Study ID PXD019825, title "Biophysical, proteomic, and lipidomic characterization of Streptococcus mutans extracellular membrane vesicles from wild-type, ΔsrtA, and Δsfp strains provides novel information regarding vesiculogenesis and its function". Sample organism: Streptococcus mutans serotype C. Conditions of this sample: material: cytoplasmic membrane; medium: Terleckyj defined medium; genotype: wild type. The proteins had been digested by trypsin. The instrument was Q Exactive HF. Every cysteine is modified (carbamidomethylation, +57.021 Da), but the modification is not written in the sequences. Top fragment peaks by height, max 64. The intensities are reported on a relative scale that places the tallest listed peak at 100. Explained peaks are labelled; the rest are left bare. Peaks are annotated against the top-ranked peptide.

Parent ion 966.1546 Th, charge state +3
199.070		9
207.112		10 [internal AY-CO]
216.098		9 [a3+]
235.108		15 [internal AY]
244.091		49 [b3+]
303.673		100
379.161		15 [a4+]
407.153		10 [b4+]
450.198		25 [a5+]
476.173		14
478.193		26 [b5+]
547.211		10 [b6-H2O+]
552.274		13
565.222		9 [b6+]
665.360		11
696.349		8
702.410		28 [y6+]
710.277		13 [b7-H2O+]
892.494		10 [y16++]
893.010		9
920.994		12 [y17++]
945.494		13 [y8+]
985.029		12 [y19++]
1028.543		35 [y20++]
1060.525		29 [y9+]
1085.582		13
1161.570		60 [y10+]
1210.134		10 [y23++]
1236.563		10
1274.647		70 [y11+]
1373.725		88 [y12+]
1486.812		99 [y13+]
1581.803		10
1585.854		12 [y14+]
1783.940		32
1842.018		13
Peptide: N[Deamidated]GAYASYLSGAGPTVIVLTDQDKADQIK 0.98
Modifications: deamidation on N1
Share of listed intensity explained: 73%
Bond coverage: 16 of 27
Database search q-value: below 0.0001
Protein match: Homoserine kinase (thrB, Q8DUG4)
Residues: 234-261
Order taken from the database: N1-A3, Y7-L8, G10-A11, P13-T14, Q21-D22, K23-K28